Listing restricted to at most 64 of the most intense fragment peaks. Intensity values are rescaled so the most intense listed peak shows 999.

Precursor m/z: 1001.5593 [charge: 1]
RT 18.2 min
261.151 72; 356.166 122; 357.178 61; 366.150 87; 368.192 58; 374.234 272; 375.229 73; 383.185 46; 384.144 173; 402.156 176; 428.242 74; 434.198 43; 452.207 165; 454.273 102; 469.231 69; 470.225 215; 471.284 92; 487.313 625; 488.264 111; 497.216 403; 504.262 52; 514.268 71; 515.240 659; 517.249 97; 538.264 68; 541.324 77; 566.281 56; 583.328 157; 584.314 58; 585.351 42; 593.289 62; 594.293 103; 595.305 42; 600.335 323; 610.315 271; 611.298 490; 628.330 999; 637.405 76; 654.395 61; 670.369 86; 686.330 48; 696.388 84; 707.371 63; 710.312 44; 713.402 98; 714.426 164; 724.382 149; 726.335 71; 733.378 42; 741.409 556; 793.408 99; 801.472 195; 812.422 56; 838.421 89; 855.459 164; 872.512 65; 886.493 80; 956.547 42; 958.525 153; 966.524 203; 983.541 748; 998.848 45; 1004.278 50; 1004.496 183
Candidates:
- EASNILLNK [99%]
Elemental formula: C43H76N12O15
Explained intensity: 65%
Bond coverage: 8 of 8
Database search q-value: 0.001
Protein match: Unconventional myosin-If (MYO1F, O00160)
Protein positions: 719-727
Neutral mass: 1000.552 Da
Residues the ladder does not order: none
What each peak is: 261.151 y2 +NK | 374.234 y3 +L | 487.313 y4 +L | 714.426 y6 +NI | 801.472 y7 +S | 872.512 y8 +A | 402.156 b4 | 515.240 b5 +I | 628.330 b6 +L | 741.409 b7 +L | 855.459 b8 +N | 384.144 b4-H2O | 497.216 b5-H2O | 610.315 b6-H2O | 611.298 b6-NH3 | 724.382 b7-NH3 | 838.421 b8-NH3 | 600.335 a6 | 713.402 a7 | 983.541 p-H2O | 428.242 internal SNIL

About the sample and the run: Sample: Homo sapiens. Experimental condition: material: pleural effusion cells; clinical group: epithelioid malignant pleural mesothelioma; extract: HLA class I peptides (W6/32 immunoprecipitation). The peptides under study were measured in the absence of a protease digestion step. The experiment used Bruker Daltonics timsTOF series as its mass spectrometer.